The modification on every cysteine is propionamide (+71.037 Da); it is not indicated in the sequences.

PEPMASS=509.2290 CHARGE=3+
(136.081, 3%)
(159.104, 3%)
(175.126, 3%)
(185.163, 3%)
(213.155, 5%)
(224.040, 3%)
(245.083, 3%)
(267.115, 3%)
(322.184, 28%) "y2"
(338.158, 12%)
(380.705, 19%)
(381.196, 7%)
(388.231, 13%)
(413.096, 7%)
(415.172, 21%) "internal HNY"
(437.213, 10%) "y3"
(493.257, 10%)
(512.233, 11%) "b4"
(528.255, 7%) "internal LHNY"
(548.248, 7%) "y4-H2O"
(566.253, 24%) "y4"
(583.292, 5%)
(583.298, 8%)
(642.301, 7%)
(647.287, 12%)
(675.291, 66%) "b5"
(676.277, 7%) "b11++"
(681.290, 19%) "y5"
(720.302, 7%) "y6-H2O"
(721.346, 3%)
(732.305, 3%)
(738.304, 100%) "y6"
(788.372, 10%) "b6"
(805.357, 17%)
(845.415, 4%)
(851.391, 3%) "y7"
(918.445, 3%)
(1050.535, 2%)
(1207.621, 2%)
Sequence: M[Oxidation]LHNYIGDEDFR (high, 99%)
Mods: oxidation on M1
Molecular formula: C66H96N18O22S
Calculated monoisotopic mass: 1524.6667 Da
Cleavages seen: 8 of 11
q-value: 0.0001
From protein: Aminopeptidase (npepps, A0A8C4HM82)
Position in protein: 454-465
Organism: Dicentrarchus labrax
Precursor neutral mass: 1524.665 Da
Order taken from the database: M1-N4

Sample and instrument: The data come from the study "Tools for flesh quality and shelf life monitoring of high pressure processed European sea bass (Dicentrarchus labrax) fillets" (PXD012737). Species sampled: Dicentrarchus labrax. The study tests how high pressure processing (600 MPa, 25 °C, 5 min) affects the quality and shelf life of European sea bass fillets stored at 2 °C, compared with unprocessed control fillets. Label-free SWATH-MS proteomics was run on pooled myofibrillar and sarcoplasmic protein extracts from control and processed fillets after short-term and long-term storage. Recorded for this sample: run type: pooled QC. enzyme=trypsin. The measurements were made on TripleTOF 5600.